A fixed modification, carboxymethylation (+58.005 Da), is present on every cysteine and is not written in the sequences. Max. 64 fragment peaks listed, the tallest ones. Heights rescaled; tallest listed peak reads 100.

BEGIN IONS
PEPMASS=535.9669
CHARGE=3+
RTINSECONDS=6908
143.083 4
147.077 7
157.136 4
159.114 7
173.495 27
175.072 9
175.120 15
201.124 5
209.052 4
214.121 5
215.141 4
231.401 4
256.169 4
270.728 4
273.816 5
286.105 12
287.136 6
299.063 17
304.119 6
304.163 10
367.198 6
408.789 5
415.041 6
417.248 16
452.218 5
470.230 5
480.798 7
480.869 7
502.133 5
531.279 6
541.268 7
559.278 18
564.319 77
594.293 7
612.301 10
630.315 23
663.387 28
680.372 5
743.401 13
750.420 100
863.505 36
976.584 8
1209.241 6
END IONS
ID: SSELAAALLSVFLER
Chance of being right: 0.99
Mods: none
Elemental formula: C72H120N18O23
Calculated mass: 1604.8774 Da
Precursor error: +0.9 ppm
Cleavages seen: 11 of 14
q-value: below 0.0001
Species: Mus musculus
Observed mass: 1604.879 Da
Residues whose order the peaks leave open: L4-A6
Peak labels: 175.120 is y1; 304.163 is y2; 417.248 is y3; 564.319 is y4; 663.387 is y5; 750.420 is y6; 863.505 is y7; 976.584 is y8; 175.072 is b2; 304.119 is b3; 559.278 is b6; 630.315 is b7; 743.401 is b8; 287.136 is y2-17; 367.198 is y6-17^2+; 286.105 is b3-18; 470.230 is b5-18; 541.268 is b6-18; 612.301 is b7-18; 147.077 is a2; 531.279 is a6; 143.083 is int. AA; 201.124 is int. LS; 214.121 is int. AAA; 256.169 is int. LAA

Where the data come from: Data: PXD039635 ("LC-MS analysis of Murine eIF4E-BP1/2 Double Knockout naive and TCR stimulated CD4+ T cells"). Species: Mus musculus. Sample conditions: material: CD4+ T cells. Enzyme used for proteolysis: trypsin. The peptides were measured on Orbitrap Fusion.